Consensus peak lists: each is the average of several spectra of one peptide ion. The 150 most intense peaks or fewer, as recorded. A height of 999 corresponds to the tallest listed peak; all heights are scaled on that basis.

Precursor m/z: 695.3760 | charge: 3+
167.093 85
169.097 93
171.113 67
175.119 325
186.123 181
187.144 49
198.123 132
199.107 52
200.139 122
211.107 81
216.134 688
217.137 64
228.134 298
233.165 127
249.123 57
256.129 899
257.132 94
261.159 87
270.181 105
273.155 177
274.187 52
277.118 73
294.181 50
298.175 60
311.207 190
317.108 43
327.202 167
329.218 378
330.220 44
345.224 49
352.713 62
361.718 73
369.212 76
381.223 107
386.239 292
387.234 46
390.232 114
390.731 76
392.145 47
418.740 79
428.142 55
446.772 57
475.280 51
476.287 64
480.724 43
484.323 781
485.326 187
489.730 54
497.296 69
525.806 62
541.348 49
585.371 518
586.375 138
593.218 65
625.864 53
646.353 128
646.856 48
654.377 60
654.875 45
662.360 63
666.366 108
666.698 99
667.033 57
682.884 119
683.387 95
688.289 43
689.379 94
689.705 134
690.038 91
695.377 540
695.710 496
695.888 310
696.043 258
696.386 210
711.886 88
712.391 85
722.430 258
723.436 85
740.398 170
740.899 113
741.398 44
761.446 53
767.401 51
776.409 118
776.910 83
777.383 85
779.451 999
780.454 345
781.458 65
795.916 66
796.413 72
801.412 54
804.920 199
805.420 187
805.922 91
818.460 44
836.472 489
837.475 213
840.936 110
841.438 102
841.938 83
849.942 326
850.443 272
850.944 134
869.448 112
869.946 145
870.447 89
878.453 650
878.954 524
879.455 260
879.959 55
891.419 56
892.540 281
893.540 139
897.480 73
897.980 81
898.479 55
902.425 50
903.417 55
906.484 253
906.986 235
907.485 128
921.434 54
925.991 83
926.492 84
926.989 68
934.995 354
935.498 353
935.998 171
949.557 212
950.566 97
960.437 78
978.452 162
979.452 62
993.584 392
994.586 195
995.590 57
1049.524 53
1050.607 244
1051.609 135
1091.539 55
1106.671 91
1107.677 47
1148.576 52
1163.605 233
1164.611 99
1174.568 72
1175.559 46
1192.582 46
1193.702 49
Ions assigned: y(1) = 175.119; y(2) = 274.187; y(4) = 484.323; y(5) = 585.371; y(6) = 722.430; y(6)++ = 361.718; y(7) = 779.451; y(7)++ = 390.232; y(8) = 892.540; y(8)++ = 446.772; y(9) = 993.584; y(9)++ = 497.296; y(10) = 1106.671; y(11)++ = 625.864; y(12)++ = 682.884; y(13)++ = 740.398; y(14)++ = 804.920; y(15)++ = 878.453; y(16)++ = 934.995; y(17)+++ = 666.366; b(2) = 216.134; b(3) = 329.218; b(4) = 476.287; b(8) = 978.452; b(8)++ = 489.730; b(9) = 1091.539; b(10) = 1192.582; y(6)-H2O++ = 352.713; y(7)-H2O = 761.446; y(7)-H2O++ = 381.223; y(14)-H2O++ = 795.916; y(14)-NH3++ = 796.413; y(15)-H2O++ = 869.448; y(15)-NH3++ = 869.946; y(16)-H2O++ = 925.991; b(2)-H2O = 198.123; b(2)-NH3 = 199.107; b(3)-H2O = 311.207; b(8)-H2O = 960.437; b(8)-H2O++ = 480.724; b(10)-H2O = 1174.568; prec-NH3+++ = 689.705; prec+++ = 695.377; internal IG = 171.113; internal IF-CO = 233.165; internal FE-CO = 249.123; internal IF = 261.159; internal FE = 277.118; internal FED = 392.145; b(2) iso1 = 217.137; b(3) iso1 = 330.220; y(7)++ iso1 = 390.731; y(4) iso1 = 485.326; y(5) iso1 = 586.375; y(17)+++ iso1 = 666.698; y(17)+++ iso2 = 667.033; y(12)++ iso1 = 683.387; prec-NH3+++ iso1 = 690.038; prec+++ iso1 = 695.710; prec+++ iso2 = 696.043; prec+++ iso3 = 696.386; y(6) iso1 = 723.436; y(13)++ iso1 = 740.899; y(13)++ iso2 = 741.398; y(7) iso1 = 780.454; y(7) iso2 = 781.458; y(14)++ iso1 = 805.420; y(14)++ iso2 = 805.922; y(15)-NH3++ iso1 = 870.447; y(15)++ iso1 = 878.954; y(15)++ iso2 = 879.455; y(15)++ iso3 = 879.959; y(8) iso1 = 893.540; y(16)-H2O++ iso1 = 926.492; y(16)-H2O++ iso2 = 926.989; y(16)++ iso1 = 935.498; y(16)++ iso2 = 935.998; b(8) iso1 = 979.452; y(9) iso1 = 994.586; y(9) iso2 = 995.590; y(10) iso1 = 1107.677; b(10)-H2O iso1 = 1175.559
Matches:
1. SKIFEDNS(+57.02)LTIGHTPLVR, probability 0.99
Calculated monoisotopic mass: 2083.1062 Da
Explained intensity: 62%
Backbone bonds with an ion: 16 of 17
Protein match: Cysteine synthase A (cysK, P0ABK5)
Species: Escherichia coli
Stretches of unproven order: P15-L16

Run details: Biological source: Escherichia coli. Fragmentation was done with HCD.